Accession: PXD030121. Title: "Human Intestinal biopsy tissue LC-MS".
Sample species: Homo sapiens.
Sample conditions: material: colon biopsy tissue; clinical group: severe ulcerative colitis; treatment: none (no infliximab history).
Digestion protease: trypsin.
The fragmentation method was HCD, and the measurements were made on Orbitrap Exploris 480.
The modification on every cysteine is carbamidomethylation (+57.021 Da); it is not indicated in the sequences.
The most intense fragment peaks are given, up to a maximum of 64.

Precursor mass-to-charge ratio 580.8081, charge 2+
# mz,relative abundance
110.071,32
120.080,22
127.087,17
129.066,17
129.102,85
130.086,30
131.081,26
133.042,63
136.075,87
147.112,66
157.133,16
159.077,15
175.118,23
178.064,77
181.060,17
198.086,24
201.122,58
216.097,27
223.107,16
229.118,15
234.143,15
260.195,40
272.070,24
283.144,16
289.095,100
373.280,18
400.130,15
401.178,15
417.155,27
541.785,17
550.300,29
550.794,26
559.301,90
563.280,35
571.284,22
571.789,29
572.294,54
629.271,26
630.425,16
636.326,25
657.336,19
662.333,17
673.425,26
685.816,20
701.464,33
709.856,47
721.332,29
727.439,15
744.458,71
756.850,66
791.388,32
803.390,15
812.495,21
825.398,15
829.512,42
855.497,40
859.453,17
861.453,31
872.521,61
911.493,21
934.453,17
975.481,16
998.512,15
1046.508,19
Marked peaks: 147.112 y1+ | 260.195 y2+ | 373.280 y3+ | 673.425 y5+ | 744.458 y6+ | 872.521 y7+ | 289.095 b2+ | 417.155 b3+ | 129.102 y1-H2O+ | 130.086 y1-NH3+ | 727.439 y6-NH3+ | 855.497 y7-NH3+ | 272.070 b2-NH3+ | 400.130 b3-NH3+ | 133.042 a1+ | 572.294 parent-NH3++
Assignment: CQQAEK[+43.0058]ILK (0.90)
Calculated mass: 1159.6019 Da | Error: -0.3 ppm | Explained intensity: 35% | From protein: Stress-induced-phosphoprotein 1 (STIP1, P31948) | Species: Homo sapiens | Observed mass: 1159.602 Da | Residues the ladder does not order: C1-Q2, E5-K6